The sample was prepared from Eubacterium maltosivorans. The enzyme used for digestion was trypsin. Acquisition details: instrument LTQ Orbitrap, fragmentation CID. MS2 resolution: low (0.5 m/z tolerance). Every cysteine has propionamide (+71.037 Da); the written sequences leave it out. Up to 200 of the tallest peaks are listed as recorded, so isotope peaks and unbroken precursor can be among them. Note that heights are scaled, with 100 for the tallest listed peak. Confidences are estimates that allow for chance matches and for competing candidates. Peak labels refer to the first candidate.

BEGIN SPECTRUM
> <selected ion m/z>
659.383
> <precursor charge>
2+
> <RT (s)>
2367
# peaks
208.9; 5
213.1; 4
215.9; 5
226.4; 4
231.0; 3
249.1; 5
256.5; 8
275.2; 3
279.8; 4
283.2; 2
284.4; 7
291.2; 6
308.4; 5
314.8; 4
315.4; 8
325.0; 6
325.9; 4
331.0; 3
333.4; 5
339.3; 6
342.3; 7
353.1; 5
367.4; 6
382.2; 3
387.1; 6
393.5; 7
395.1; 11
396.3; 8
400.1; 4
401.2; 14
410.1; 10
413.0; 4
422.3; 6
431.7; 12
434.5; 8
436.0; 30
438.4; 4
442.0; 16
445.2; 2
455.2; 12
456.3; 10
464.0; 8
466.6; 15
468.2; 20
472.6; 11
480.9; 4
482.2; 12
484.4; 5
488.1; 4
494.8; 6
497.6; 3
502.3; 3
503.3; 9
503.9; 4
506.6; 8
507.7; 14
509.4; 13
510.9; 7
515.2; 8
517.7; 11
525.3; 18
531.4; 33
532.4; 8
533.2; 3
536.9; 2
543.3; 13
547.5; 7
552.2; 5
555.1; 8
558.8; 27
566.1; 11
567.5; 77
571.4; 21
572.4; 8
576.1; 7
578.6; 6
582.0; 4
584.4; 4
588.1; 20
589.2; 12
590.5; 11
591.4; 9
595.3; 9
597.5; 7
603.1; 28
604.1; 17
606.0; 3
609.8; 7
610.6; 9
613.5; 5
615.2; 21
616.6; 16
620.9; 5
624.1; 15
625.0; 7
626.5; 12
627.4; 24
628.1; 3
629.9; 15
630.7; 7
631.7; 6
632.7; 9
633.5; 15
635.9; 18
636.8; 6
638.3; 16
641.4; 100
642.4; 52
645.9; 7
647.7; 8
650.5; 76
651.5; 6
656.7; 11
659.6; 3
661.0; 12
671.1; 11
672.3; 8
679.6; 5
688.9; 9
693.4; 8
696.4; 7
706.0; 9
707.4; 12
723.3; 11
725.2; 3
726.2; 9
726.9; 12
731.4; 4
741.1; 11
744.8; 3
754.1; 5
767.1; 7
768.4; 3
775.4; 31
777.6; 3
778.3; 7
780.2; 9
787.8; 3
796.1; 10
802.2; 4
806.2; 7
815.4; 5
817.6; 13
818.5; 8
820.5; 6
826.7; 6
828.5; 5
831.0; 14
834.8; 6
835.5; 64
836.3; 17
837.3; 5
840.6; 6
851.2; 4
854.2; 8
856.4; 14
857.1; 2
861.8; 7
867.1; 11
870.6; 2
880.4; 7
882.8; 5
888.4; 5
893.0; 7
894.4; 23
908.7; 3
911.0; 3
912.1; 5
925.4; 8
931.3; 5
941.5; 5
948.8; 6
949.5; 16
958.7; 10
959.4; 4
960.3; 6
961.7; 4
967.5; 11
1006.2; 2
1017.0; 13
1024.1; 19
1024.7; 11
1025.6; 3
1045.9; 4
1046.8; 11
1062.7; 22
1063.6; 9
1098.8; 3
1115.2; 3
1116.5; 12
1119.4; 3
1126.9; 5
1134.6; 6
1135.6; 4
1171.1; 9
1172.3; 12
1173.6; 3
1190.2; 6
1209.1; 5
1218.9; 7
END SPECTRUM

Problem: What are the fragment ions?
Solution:
342.3 a4
503.3 y4-H2O
567.5 y10++
595.3 b6-NH3
650.5 precursor-H2O++
835.5 y7
925.4 b9
1024.7 b10
1025.6 b10 M+1
1062.7 y9
1063.6 y9 M+1

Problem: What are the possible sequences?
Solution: LAANIEQGKVFK - 95%